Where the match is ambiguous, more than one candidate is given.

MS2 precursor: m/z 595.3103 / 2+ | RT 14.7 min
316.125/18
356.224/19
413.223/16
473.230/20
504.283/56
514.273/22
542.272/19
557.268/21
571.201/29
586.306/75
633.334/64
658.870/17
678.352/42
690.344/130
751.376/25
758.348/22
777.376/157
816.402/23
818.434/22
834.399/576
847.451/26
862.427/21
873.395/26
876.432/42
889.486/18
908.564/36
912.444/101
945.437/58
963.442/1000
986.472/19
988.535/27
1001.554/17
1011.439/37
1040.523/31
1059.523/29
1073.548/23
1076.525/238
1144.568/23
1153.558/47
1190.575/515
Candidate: ILEGSGEELSR 99%
Modifications: none
Calculated mass: 1188.5986 Da
Precursor mass error: +6.2 ppm
Intensity explained: 62%
Backbone bonds with an ion: 6 of 10
Precursor neutral mass: 1188.606 Da
Fragment matches: b(3) (356.224), y(4) (504.283), parent-H2O(2+) (586.306), y(6) (690.344), y(7) (777.376), y(8) (834.399), y(9)-H2O (945.437), y(9) (963.442), y(10) (1076.525)

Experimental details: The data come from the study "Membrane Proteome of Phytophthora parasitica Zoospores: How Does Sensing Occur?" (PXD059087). The sample analysed here came from Phytophthora nicotianae. Experimental condition: material: zoospore flagella membrane fraction; time: zoospore stage; medium: V8 liquid medium, then 2% water agar for 7 days, zoospores released in water; extract: membrane-enriched (Mem-PER), SDS-PAGE gel band in-gel tryptic digest. The digestion used trypsin. The instrument used was timsTOF Pro.